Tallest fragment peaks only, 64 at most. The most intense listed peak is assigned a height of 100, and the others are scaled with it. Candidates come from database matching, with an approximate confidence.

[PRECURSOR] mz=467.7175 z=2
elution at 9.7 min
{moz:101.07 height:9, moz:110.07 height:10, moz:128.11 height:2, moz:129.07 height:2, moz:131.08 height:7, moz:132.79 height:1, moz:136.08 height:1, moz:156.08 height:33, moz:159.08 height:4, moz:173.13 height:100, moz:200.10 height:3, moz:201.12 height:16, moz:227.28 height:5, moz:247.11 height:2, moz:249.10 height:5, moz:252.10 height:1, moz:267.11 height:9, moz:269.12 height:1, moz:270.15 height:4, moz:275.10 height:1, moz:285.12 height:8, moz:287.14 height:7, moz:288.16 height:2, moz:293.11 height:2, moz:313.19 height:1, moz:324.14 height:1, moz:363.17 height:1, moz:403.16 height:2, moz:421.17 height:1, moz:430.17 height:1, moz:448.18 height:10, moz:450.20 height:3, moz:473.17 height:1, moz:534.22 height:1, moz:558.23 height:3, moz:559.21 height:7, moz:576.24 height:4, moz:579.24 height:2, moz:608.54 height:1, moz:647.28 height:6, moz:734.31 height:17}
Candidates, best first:
1) SLSAQYEH (99%)
Chemical formula: C40H59N11O15 | Bond coverage: 6 of 7 | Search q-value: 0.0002 | Observed mass: 933.420 Da
Ion assignments: imm Q (101.07); imm H (110.07); SA-CO internal (131.08); imm Y (136.08); y1 (156.08); SA internal (159.08); a2 (173.13); AQ internal (200.10); b2 (201.12); y2-H2O (267.11); SAQ-H2O internal (269.12); b3-H2O (270.15); YE-H2O internal (275.10); y2 (285.12); SAQ internal (287.14); b3 (288.16); YE internal (293.11); y5^2+ (324.14); AQY internal (363.17); QYE-H2O internal (403.16); QYE internal (421.17); y3-H2O (430.17); y3 (448.18); SAQY internal (450.20); y4-H2O (558.23); y4-NH3 (559.21); y4 (576.24); y5 (647.28); y6 (734.31)

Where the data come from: The sample was digested using trypsin. Tandem mass spectra were obtained by HCD.